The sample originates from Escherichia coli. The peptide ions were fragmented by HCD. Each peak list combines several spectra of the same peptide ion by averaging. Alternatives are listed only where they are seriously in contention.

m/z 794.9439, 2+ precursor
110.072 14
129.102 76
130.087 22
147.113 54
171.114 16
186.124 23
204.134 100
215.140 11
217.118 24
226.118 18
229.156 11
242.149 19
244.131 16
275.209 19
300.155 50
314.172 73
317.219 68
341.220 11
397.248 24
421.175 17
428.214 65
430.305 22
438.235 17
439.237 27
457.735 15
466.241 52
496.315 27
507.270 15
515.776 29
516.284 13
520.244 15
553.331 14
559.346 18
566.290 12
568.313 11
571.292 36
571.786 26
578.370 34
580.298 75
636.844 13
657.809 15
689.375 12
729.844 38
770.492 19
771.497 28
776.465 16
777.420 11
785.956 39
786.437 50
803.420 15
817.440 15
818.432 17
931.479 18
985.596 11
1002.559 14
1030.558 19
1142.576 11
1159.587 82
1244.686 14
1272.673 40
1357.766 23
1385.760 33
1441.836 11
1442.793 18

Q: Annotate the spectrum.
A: 129.102 y1-H2O | 130.087 y1-NH3 | 147.113 y1 | 171.114 LG internal | 186.124 y2-H2O | 204.134 y2 | 242.149 QL internal | 317.219 y3 | 430.305 y4 | 457.735 b7-NH3^2+ | 466.241 b7^2+ | 507.270 b8-NH3^2+ | 515.776 b8^2+ | 516.284 b8^2+ isotope | 559.346 y5 | 571.292 b9-H2O^2+ | 571.786 b9-NH3^2+ | 580.298 b9^2+ | 636.844 b10^2+ | 689.375 b5 | 786.437 precursor-NH3^2+ | 803.420 b6 | 931.479 b7 | 1002.559 a8 | 1030.558 b8 | 1142.576 b9-NH3 | 1159.587 b9 | 1244.686 a10 | 1272.673 b10 | 1357.766 a11 | 1385.760 b11 | 1442.793 b12

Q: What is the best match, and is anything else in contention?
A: QYRQLNQVEILGK (0.99)

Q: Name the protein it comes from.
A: Adenylosuccinate lyase (purB, P0AB89), residues 194 to 206.

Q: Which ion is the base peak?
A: Ion y2 is the peak at m/z 204.134: the last 2 residues (GK), charge 1+.